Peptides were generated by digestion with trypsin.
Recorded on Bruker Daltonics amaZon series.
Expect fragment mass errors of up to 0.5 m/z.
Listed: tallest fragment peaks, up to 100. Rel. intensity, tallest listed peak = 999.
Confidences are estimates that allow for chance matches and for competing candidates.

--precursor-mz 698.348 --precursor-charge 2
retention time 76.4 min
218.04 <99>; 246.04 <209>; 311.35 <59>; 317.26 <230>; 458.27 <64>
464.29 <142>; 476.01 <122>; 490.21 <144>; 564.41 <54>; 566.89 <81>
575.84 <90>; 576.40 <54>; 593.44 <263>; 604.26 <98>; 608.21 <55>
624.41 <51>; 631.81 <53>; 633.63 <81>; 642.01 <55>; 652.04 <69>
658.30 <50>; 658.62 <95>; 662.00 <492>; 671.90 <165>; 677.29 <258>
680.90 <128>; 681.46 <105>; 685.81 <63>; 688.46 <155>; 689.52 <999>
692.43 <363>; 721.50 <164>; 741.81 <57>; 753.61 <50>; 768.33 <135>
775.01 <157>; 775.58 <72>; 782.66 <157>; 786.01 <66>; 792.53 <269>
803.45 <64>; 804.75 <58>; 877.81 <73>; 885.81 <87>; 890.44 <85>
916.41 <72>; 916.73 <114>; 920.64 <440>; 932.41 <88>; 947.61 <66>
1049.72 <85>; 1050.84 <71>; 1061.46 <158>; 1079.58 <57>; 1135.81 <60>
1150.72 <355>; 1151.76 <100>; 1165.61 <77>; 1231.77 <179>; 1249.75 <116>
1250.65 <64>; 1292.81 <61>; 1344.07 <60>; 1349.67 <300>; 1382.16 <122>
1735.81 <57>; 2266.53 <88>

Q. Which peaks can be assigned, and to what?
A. 317.26 is y3 +GLK, 464.29 is y4 +F, 593.44 is y5 +E, 721.50 is y6 +Q, 792.53 is y7 +A, 920.64 is y8 +Q, 1049.72 is y9 +E, 1150.72 is y10 +T, 575.84 is y10++, 246.04 is b2 +NM, 476.01 is b4 +TE, 604.26 is b5 +Q, 803.45 is b7 +AQ, 932.41 is b8 +E, 1079.58 is b9 +F, 1249.75 is b11 +GL, 566.89 is y10-H2O++, 458.27 is b4-H2O, 658.30 is b6-NH3, 1061.46 is b9-H2O, 1231.77 is b11-H2O, 218.04 is a2, 689.52 is parent-H2O++, 1050.84 is y9 M+1, 1151.76 is y10 M+1, 1250.65 is b11 M+1

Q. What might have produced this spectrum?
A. NMTEQAQEFGLK [99%]